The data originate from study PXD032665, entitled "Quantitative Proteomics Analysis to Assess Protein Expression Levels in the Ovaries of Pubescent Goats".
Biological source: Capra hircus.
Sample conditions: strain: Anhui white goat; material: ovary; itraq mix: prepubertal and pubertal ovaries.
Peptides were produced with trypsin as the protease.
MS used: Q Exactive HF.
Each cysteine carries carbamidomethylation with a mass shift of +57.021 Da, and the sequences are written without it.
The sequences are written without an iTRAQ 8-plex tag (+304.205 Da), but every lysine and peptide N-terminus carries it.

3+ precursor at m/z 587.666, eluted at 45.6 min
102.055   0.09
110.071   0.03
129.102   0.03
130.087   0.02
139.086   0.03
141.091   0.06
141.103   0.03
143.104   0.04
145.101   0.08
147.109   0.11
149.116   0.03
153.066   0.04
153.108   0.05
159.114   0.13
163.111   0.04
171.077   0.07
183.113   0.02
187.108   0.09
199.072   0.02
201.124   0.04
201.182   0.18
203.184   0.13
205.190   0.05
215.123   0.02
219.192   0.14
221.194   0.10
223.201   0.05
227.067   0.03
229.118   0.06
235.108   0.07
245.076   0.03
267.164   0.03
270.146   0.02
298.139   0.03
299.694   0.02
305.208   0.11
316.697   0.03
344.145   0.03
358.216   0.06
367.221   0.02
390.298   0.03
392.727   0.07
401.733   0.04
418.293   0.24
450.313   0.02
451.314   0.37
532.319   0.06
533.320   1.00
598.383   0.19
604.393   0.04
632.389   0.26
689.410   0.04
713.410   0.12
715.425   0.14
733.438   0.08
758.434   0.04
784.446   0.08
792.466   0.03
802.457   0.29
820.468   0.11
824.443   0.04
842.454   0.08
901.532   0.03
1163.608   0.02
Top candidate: LDVTSVEDFK (confident, 99%)
Modified residues: only the fixed ones
Formula: C65[13C]14H129N17[15N]2O25
Monoisotopic mass: 1759.9817 Da
Intensity explained: 61%
Bond coverage: 9 of 9
Protein match: T-complex protein 1 subunit epsilon (CCT5, A0A452F3U3)
Measured neutral mass: 1759.976 Da
Fragment annotation: 102.055: imm E, 183.113: internal-VT-H2O, 187.108: internal-SV, 201.124: internal-VT, 227.067: internal-ED-H2O, 229.118: internal-VE, 245.076: internal-ED, 299.694: y2++, 344.145: internal-VED, 390.298: a1, 418.293: b1, 451.314: y1, 533.320: b2, 598.383: y2, 604.393: a3, 632.389: b3, 713.410: y3, 715.425: b4-H2O, 733.438: b4, 802.457: b5-H2O, 820.468: b5, 824.443: y4-H2O, 842.454: y4, 901.532: b6-H2O, 1163.608: b8